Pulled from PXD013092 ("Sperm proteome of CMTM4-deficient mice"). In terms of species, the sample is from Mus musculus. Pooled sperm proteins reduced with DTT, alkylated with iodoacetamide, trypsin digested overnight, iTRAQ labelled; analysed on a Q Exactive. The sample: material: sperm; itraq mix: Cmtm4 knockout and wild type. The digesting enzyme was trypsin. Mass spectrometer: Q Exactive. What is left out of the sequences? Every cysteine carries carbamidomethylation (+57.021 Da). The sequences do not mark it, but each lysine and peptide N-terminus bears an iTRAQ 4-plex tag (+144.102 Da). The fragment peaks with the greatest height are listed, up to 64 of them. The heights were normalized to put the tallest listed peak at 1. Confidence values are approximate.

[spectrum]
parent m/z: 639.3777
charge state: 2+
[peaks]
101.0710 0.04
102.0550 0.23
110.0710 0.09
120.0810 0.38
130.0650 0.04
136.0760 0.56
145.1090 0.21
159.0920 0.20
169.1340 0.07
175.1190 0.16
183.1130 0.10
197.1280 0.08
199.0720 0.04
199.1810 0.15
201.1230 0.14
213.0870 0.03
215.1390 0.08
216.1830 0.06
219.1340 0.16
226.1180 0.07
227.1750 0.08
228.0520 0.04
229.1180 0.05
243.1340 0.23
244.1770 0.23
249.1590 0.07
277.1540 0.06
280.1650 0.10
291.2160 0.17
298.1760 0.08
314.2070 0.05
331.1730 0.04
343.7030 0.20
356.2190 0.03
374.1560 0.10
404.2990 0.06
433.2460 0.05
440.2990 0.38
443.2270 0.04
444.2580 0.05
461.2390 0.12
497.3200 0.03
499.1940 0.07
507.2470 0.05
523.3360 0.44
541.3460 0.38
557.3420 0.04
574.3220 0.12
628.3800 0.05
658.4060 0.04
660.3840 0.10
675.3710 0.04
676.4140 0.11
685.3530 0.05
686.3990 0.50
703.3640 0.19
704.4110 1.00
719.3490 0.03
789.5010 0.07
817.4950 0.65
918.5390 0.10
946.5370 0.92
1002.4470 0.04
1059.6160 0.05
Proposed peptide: VPVTYLELLS
Est. probability: 0.99
Not ruled out: -
Molecular formula: C58[13C]3H100N11[15N]O17 | Theoretical neutral mass: 1276.7400 Da | Backbone bonds with an ion: 7 of 9 | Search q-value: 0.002 | From protein: Endophilin-B2 (Sh3glb2, Q8R3V5) | Taxon: Mus musculus | Residues whose order the peaks leave open: P2-V3, L9-S10
Assignments: 704.4110 = b(5), 946.5370 = b(7), 817.4950 = b(6), 136.0760 = imm Y, 686.3990 = b(5)-H2O, 523.3360 = b(4)-H2O, 541.3460 = b(4), 440.2990 = b(3), 102.0550 = imm E, 244.1770 = b(1), 243.1340 = int. LE, 145.1090 = tag ion, 703.3640 = int. PVTYLE, 219.1340 = y(2), 199.1810 = int. LL-CO, 201.1230 = y(2)-H2O, 574.3220 = int. PVTYL, 461.2390 = int. PVTY, 676.4140 = a(5), 280.1650 = int. PVT-H2O, 918.5390 = a(7), 298.1760 = int. PVT, 197.1280 = int. PV, 215.1390 = int. LE-CO, 227.1750 = int. LL, 249.1590 = int. YL-CO, 169.1340 = int. PV-CO, 789.5010 = a(6), 277.1540 = int. YL, 216.1830 = a(1), 314.2070 = y(3)-H2O, 507.2470 = int. TYLE, 1059.6160 = b(8), 356.2190 = int. LEL